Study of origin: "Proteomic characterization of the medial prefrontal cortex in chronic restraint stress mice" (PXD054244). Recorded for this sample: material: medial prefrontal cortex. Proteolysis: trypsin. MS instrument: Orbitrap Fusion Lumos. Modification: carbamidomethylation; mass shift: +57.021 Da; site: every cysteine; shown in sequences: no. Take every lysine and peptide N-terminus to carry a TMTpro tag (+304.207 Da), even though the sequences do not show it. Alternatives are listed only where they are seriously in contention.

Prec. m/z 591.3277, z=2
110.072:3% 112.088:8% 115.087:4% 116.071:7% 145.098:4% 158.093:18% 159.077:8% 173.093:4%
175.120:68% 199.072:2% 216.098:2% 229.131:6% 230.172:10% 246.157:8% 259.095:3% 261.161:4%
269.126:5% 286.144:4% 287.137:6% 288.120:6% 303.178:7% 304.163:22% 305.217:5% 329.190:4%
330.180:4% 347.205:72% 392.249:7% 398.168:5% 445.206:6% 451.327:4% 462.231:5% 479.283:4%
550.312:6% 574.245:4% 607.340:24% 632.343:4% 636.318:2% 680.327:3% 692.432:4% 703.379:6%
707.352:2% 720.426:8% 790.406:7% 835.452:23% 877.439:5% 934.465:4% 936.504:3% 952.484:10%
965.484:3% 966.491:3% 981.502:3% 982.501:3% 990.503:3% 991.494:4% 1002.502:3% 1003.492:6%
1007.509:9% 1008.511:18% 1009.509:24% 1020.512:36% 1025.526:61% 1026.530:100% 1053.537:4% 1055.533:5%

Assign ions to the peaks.
y1 = 175.120 | y2 = 246.157 | y3 = 347.205 | y4 = 462.231 | y6 = 632.343 | y7 = 703.379 | y8 = 790.406 | b1 = 392.249 | b2 = 479.283 | b3 = 550.312 | b4 = 607.340 | b5 = 720.426 | b6 = 835.452 | b7 = 936.504 | y1-NH3 = 158.093 | y2-NH3 = 229.131 | y3-H2O = 329.190 | y3-NH3 = 330.180 | y4-NH3 = 445.206 | a5 = 692.432 | int SAG = 216.098 | int GLD = 286.144 | int DTA = 288.120 | imm(R-NH3) = 112.088 | cleaved tag = 305.217

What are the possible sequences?
1) SSAGLDTAR - 99%

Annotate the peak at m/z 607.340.
The peak at m/z 607.340 is b4: the first 4 residues (SSAG), charge 1+.

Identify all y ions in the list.
y1, y2, y3, y4, y6, y7 and y8.